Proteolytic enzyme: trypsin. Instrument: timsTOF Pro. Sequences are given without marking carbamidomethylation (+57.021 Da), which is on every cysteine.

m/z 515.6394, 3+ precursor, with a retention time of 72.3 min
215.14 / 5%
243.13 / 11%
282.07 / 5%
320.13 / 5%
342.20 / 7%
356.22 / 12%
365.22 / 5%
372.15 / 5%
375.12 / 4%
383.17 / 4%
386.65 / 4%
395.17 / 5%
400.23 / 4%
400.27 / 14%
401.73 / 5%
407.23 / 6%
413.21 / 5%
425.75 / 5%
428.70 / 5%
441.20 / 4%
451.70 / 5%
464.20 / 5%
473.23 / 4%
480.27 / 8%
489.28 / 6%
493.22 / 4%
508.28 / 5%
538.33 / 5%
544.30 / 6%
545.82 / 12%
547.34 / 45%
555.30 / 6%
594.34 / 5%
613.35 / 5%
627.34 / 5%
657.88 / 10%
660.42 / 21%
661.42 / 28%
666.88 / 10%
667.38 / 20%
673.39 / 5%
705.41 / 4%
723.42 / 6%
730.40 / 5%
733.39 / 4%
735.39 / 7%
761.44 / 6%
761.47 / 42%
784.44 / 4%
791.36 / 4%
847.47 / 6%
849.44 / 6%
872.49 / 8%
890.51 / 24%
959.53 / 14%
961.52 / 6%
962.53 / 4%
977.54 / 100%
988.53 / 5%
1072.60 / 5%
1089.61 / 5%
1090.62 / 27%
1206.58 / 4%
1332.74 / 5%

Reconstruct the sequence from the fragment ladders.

Precursor m/z = 515.6394, charge = 3+, neutral mass = 1543.896 Da.

y series, read from the C-terminus, beginning at water plus a proton (19.018):
y? 400.27: +381.25 = an open gap
y? 547.34: +147.07 = F
y? 660.42: +113.08 = L/I
y? 761.47: +101.05 = T
y? 890.51: +129.04 = E
y? 977.54: +87.03 = S
y? 1090.62: +113.08 = L/I
y? 1332.74: +242.12 = a gap consistent with E + L/I, or K + N, or N + Q
Subtracting the last y ion from MH+: 212.16 = a gap consistent with L/I + V

Reading from the N-terminal end, the b series starts at a proton (1.007):
b? 342.20: +341.19 = an open gap
b? 784.44: +442.24 = an open gap

The complement of y 1332.74 lies 129.03 from b 342.20: E
The complement of y 1090.62 lies 113.09 from b 342.20: L/I

Sequence with mass gaps: [212.16 Da]ELLSETLF[381.25 Da]. Leu and Ile weigh the same, so both are written L.

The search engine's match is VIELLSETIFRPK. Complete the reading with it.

Gap 212.16 -> VI (212.152)
Gap 381.25 -> RPK (381.249)
Total: 1543.897 Da calculated, 1543.896 Da from the precursor.

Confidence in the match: 0.99
Annotated peaks:
| m/z | ion |
|---|---|
| 215.14 | int(TI) |
| 243.13 | int(IE) |
| 342.20 | b3 |
| 356.22 | int(IEL) |
| 400.27 | y3 |
| 480.27 | y8-H2O++ |
| 489.28 | y8++ |
| 545.82 | y9++ |
| 547.34 | y4 |
| 657.88 | y11-H2O++ |
| 660.42 | y5 |
| 666.88 | y11++ |
| 723.42 | y12++ |
| 761.47 | y6 |
| 784.44 | b7 |
| 872.49 | y7-H2O |
| 890.51 | y7 |
| 959.53 | y8-H2O |
| 977.54 | y8 |
| 1072.60 | y9-H2O |
| 1090.62 | y9 |
| 1332.74 | y11 |